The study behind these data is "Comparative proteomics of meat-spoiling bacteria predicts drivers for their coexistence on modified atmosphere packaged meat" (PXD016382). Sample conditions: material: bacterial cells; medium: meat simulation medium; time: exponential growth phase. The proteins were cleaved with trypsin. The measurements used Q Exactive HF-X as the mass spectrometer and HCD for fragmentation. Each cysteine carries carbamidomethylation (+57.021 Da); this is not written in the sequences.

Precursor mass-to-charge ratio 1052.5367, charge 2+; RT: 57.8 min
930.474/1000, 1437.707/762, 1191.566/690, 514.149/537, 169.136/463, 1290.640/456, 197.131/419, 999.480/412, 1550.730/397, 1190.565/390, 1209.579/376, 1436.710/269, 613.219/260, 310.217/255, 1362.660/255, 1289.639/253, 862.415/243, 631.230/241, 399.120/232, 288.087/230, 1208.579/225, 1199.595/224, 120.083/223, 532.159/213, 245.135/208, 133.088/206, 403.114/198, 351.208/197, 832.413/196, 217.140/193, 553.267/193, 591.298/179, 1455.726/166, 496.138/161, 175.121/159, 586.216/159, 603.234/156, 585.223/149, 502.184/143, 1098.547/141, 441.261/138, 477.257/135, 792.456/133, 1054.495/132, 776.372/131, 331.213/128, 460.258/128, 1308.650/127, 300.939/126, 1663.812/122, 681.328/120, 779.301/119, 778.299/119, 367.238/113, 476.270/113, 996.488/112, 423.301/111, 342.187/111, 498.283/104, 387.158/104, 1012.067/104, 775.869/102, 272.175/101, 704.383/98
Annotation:
- y1, 175.121
- y3, 331.213
- y4, 460.258
- y7, 862.415
- y8, 999.480
- y9, 1098.547
- y10, 1199.595
- y11, 1362.660
- y13, 1550.730
- y13 2+, 775.869
- y14, 1663.812
- y14 2+, 832.413
- y16 2+, 930.474
- b2, 245.135
- b3, 342.187
- b4, 441.261
- y10-H2O 2+, 591.298
- a2, 217.140
- PVL internal, 310.217
- PVLG internal, 367.238
- PVLGM internal, 498.283
- y13 2+ M+1, 776.372
Suggested sequence: LMPVLGMYTVHSWEEGVR
Conf.: 0.99
Lower-ranked matches: none
Mods: none; Chemical formula: C95H146N24O26S2; Monoisotopic mass: 2103.0282 Da; Error: +14.6 ppm; Matched intensity: 34%; Protein match: Acetaldehyde dehydrogenase (BTBSAS_20015, A0A1D2LUF8); Position in protein: 340-357; Protein's organism: Brochothrix thermosphacta; Measured neutral mass: 2103.059 Da; Order taken from the database: L1-M2, G6-M7, S12-E14, G16-V17